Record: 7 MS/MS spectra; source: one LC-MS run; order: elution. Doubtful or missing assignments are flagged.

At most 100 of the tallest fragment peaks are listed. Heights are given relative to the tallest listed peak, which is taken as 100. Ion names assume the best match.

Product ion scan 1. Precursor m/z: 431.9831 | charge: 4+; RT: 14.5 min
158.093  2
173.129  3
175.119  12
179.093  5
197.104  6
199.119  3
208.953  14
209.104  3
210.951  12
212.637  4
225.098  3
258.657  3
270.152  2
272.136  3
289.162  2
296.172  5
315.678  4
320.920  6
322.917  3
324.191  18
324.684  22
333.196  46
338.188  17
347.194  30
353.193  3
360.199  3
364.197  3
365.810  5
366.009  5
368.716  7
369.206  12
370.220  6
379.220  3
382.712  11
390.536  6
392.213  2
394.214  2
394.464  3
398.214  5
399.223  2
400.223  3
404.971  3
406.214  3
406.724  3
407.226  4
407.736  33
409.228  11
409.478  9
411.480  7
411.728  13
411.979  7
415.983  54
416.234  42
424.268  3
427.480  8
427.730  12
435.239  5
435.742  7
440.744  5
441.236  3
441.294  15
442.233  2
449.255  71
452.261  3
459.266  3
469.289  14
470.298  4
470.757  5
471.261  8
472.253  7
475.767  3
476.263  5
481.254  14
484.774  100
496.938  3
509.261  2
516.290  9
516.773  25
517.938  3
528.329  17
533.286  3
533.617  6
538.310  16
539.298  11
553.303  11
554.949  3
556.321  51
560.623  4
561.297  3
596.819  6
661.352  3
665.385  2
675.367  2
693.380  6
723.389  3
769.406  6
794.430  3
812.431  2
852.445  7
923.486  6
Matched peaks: 175.12 is y1 | 289.16 is y2 | 459.27 is y4 | 516.29 is y5 | 407.74 is y8^2 | 481.25 is y9^2 | 516.77 is y10^2 | 390.54 is y11^3 | 370.22 is b3 | 469.29 is b4 | 556.32 is b5 | 693.38 is b6 | 347.19 is b6^2 | 382.71 is b7^2 | 158.09 is y1-NH3 | 272.14 is y2-NH3 | 399.22 is y8-NH3^2 | 449.26 is y9-CH4SO^2 | 484.77 is y10-CH4SO^2 | 296.17 is b2-NH3 | 353.19 is b3-NH3 | 452.26 is b4-NH3 | 538.31 is b5-H2O | 539.30 is b5-NH3 | 270.15 is b5-NH3^2 | 675.37 is b6-H2O | 338.19 is b6-H2O^2 | 441.29 is a4 | 528.33 is a5 | 665.39 is a6 | 415.98 is p-CH4SO^4 | 427.48 is p-H2O^4 | 427.73 is p-NH3^4 | 416.23 is p-CH4SO^4 13C
Possible identities: {"QR[+28.0313]GVSHAM[+15.9949]GGR[+28.0313]GGINR": "85%", "other": "15%"}
Mods: dimethylation on R2, oxidation on M8 and dimethylation on R11; Calculated monoisotopic mass: 1723.9013 Da; Bond coverage: 10 of 15; Source protein: Nucleoprotein TPR (TPR, P12270); Taxon: Homo sapiens; Stretches of unproven order: Q1-G3, G9-R11, G13-I14

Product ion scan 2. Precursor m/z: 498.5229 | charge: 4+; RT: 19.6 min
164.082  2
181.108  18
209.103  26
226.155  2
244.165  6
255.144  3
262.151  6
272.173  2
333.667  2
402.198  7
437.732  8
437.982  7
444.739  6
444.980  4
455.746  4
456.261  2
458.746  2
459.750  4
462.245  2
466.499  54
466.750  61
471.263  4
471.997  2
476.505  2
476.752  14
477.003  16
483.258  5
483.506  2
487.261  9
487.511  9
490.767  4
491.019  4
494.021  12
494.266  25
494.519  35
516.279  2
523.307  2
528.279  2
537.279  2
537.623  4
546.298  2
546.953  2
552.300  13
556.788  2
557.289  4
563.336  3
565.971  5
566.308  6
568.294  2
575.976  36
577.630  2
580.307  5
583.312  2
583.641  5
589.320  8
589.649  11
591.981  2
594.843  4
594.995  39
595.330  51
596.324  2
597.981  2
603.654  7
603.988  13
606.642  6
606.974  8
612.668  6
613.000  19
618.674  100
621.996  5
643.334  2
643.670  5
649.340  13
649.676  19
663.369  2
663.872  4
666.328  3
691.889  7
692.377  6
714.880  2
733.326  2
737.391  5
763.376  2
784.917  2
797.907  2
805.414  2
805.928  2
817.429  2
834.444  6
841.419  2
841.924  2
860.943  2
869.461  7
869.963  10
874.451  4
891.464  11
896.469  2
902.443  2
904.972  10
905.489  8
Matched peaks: 244.17 is y2 | 563.34 is y4 | 737.39 is y6 | 834.44 is y7 | 891.46 is y8 | 594.84 is y10^2 | 663.37 is y11^2 | 691.89 is y12^2 | 595.00 is y15^3 | 618.67 is y16^3 | 209.10 is b2 | 666.33 is b6 | 333.67 is b6^2 | 402.20 is b7^2 | 458.75 is b8^2 | 714.88 is b13^2 | 874.45 is b15^2 | 583.31 is b15^3 | 226.16 is y2-H2O | 546.30 is y4-NH3 | 817.43 is y7-NH3 | 181.11 is a2 | 494.02 is p-H2O^4 | 494.27 is p-NH3^4 | 494.52 is p-NH3^4 13C | 595.33 is y15^3 13C
Possible identities: {"HASER[+28.0313]GHLR[+28.0313]GPSSYRPK": "85%", "other": "15%"}
Mods: dimethylation on R5 and dimethylation on R9; Calculated monoisotopic mass: 1990.0609 Da; Bond coverage: 11 of 16; Source protein: Zinc finger C3H1 domain-containing protein (ZFC3H1, O60293); Taxon: Homo sapiens; Stretches of unproven order: S3-R5, Y14-R15, P16-K17

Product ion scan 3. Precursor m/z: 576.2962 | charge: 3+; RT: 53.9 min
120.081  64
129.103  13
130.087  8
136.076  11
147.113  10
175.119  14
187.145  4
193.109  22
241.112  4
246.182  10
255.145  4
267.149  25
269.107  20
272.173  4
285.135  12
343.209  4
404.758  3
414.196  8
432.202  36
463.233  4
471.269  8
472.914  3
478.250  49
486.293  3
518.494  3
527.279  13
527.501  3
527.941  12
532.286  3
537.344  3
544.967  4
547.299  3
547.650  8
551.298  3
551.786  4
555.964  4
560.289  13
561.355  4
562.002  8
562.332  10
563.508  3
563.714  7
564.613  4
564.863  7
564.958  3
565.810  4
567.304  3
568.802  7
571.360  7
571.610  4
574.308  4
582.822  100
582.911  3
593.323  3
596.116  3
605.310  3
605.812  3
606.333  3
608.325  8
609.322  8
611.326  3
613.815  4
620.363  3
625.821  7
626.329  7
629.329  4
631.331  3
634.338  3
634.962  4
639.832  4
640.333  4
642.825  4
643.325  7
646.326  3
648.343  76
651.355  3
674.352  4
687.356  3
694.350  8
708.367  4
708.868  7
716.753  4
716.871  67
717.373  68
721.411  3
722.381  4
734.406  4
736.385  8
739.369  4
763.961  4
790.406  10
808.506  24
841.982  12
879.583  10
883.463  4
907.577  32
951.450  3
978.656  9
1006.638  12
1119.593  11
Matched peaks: 175.12 is y1 | 272.17 is y2 | 343.21 is y3 | 471.27 is y4 | 608.33 is y5 | 736.39 is y6 | 883.46 is y7 | 582.82 is y9^2 | 648.34 is y10^2 | 716.87 is y11^2 | 478.25 is y11^3 | 790.41 is y12^2 | 432.20 is b3 | 255.15 is y2-NH3 | 574.31 is y9-NH3^2 | 639.83 is y10-NH3^2 | 708.37 is y11-NH3^2 | 414.20 is b3-H2O | 267.15 is a2 | 241.11 is int(HM-CO) | 269.11 is int(HM) | 285.14 is int(FH) | 120.08 is Imm-F | 640.33 is y10-NH3^2 13C | 717.37 is y11^2 13C
Possible identities: {"FFHMPR[+28.0313]FQHQAPR": "85%", "other": "15%"}
Mods: dimethylation on R6; Calculated monoisotopic mass: 1725.8674 Da; Bond coverage: 11 of 12; Source protein: pre-mRNA 3' end processing protein WDR33 (WDR33, Q9C0J8); Taxon: Homo sapiens; Stretches of unproven order: P5-R6

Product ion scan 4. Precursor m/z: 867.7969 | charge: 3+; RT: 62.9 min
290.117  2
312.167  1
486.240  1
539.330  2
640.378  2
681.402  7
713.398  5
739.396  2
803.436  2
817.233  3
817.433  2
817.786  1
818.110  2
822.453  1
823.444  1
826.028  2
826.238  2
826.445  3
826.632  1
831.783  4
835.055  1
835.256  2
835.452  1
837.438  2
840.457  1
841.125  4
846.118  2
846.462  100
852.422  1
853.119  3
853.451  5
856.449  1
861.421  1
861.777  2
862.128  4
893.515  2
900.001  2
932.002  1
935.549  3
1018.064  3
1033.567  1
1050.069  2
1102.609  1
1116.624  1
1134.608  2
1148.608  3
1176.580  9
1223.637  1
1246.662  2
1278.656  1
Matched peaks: 539.33 is y5 | 640.38 is y6 | 713.40 is y13^2 | 932.00 is y17^2 | 290.12 is b3 | 486.24 is b5 | 739.40 is b7 | 1176.58 is b11 | 312.17 is y3-NH3 | 681.40 is y13-CH4SO^2 | 826.45 is y15-NH3^2 | 900.00 is y17-CH4SO^2 | 1050.07 is y19-NH3^2 | 846.46 is p-CH4SO^3 | 862.13 is p-NH3^3
Possible identities: {"MGTPVPRPPQDM[+15.9949]GQIGVR[+28.0313]TPLGPR": "35%", "other": "65%"}

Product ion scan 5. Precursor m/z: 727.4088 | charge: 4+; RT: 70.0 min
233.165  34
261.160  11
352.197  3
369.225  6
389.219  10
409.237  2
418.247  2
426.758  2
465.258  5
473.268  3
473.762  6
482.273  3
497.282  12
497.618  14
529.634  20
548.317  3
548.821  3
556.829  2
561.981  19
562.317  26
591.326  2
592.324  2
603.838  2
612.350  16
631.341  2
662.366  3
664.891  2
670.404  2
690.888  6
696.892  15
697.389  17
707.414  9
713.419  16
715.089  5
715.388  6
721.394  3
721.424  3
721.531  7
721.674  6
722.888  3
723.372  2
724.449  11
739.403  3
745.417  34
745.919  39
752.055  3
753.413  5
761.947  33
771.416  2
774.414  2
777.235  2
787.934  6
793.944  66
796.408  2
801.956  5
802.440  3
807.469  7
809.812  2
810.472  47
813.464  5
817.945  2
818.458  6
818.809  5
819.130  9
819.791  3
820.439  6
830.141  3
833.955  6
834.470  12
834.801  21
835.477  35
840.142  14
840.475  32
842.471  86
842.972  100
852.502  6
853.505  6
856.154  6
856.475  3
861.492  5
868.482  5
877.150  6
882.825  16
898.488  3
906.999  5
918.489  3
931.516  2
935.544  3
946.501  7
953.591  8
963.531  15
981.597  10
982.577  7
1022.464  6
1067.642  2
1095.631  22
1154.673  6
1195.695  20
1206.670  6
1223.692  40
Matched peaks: 369.23 is y3 | 696.89 is y12^2 | 745.42 is y13^2 | 497.28 is y13^3 | 793.94 is y14^2 | 529.63 is y14^3 | 842.47 is y15^2 | 561.98 is y15^3 | 963.53 is y17^2 | 840.14 is y22^3 | 882.83 is y23^3 | 261.16 is b2 | 389.22 is b3 | 670.40 is b5 | 981.60 is b8 | 1095.63 is b9 | 548.32 is b9^2 | 1223.69 is b10 | 612.35 is b10^2 | 352.20 is y3-NH3 | 664.89 is y12-CH4SO^2 | 713.42 is y13-CH4SO^2 | 761.95 is y14-CH4SO^2 | 810.47 is y15-CH4SO^2 | 833.96 is y15-NH3^2 | 1206.67 is b10-NH3 | 603.84 is b10-NH3^2 | 233.17 is a2 | 953.59 is a8 | 1067.64 is a9 | 1195.70 is a10 | 497.62 is y13^3 13C | 548.82 is b9^2 13C | 562.32 is y15^3 13C | 697.39 is y12^2 13C | 745.92 is y13^2 13C | 840.48 is y22^3 13C | 842.97 is y15^2 13C
Possible identities: {"FIQPR[+28.0313]PTLNQPPPPLIR[+28.0313]PANSM[+15.9949]PPR": "35%", "other": "65%"}

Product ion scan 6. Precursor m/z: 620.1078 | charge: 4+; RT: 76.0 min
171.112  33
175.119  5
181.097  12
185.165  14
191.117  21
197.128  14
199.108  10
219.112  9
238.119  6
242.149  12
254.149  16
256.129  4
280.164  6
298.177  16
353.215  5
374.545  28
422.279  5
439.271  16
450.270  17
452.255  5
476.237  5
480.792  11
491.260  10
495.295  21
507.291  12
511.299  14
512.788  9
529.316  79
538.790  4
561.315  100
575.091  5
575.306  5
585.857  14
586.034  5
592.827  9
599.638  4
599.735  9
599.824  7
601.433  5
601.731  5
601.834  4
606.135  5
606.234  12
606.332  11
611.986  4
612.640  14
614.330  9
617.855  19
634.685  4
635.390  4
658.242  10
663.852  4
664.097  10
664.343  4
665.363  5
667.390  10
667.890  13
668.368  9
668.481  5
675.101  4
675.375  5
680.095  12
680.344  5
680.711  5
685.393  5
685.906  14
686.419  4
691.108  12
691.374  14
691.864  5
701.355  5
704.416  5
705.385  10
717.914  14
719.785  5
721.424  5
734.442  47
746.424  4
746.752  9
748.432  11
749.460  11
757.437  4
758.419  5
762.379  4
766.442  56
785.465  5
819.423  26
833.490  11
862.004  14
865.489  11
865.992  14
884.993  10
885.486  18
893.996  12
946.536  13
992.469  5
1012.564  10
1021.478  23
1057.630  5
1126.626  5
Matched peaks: 175.12 is y1 | 439.27 is y8^2 | 512.79 is y9^2 | 561.32 is y10^2 | 374.55 is y10^3 | 617.86 is y11^2 | 667.39 is y12^2 | 717.91 is y13^2 | 766.44 is y14^2 | 511.30 is y14^3 | 865.49 is y16^2 | 894.00 is y17^2 | 680.71 is y20^3 | 171.11 is b2 | 242.15 is b3 | 495.30 is b6 | 748.43 is b9 | 946.54 is b11 | 635.39 is y5-NH3 | 480.79 is y9-CH4SO^2 | 1057.63 is y10-CH4SO | 529.32 is y10-CH4SO^2 | 585.86 is y11-CH4SO^2 | 734.44 is y14-CH4SO^2 | 757.44 is y14-H2O^2 | 833.49 is y16-CH4SO^2 | 862.00 is y17-CH4SO^2 | 884.99 is y17-H2O^2 | 885.49 is y17-NH3^2 | 1126.63 is b13-H2O | 238.12 is int(GPT-H2O) | 254.15 is int(PVG) | 256.13 is int(GPT) | 280.16 is int(PTV-H2O) | 298.18 is int(PTV) | 353.22 is int(VGPV) | 450.27 is int(PVGPV) | 507.29 is int(PVGPVG) | 667.89 is y12^2 13C | 865.99 is y16^2 13C
Possible identities: {"VAAPVGPVGPTPTVLPM[+15.9949]GAPVPR[+28.0313]PR": "70%", "other": "30%"}

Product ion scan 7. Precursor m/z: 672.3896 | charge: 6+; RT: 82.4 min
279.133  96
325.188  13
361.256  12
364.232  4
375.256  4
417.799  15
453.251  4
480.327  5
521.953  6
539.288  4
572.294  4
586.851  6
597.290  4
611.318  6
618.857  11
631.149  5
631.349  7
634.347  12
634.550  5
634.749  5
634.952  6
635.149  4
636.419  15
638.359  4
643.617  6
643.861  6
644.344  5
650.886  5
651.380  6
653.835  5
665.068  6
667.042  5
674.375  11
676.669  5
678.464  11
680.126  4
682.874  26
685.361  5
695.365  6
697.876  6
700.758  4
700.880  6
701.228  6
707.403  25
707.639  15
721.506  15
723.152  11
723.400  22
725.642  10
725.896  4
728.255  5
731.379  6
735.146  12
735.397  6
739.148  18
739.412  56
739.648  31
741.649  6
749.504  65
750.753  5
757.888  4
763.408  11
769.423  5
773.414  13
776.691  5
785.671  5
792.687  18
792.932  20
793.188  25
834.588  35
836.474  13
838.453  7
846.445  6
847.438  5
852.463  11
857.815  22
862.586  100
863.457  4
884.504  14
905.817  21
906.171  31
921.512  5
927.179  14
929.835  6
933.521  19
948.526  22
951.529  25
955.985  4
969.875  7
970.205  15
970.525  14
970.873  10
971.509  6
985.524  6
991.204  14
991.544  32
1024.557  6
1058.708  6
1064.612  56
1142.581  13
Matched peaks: 618.86 is y10^2 | 682.87 is y11^2 | 857.82 is y22^3 | 948.53 is y25^3 | 991.20 is y26^3 | 636.42 is b6 | 749.50 is b7 | 375.26 is b7^2 | 862.59 is b8 | 480.33 is b9^2 | 1058.71 is b10 | 586.85 is y10-CH4SO^2 | 650.89 is y11-CH4SO^2 | 674.38 is y11-NH3^2 | 721.51 is a7 | 834.59 is a8 | 325.19 is int(PVQ) | 991.54 is y26^3 13C
Possible identities: {"AGPR[+28.0313]LLLIPVQQGSPTLRPVSNTQLQGHR[+28.0313]M[+15.9949]VLQPVR": "30%", "other": "70%"}

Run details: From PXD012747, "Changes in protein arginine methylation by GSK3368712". Sampled organism(s): Homo sapiens. Digestion protease: trypsin. Fragmentation: HCD.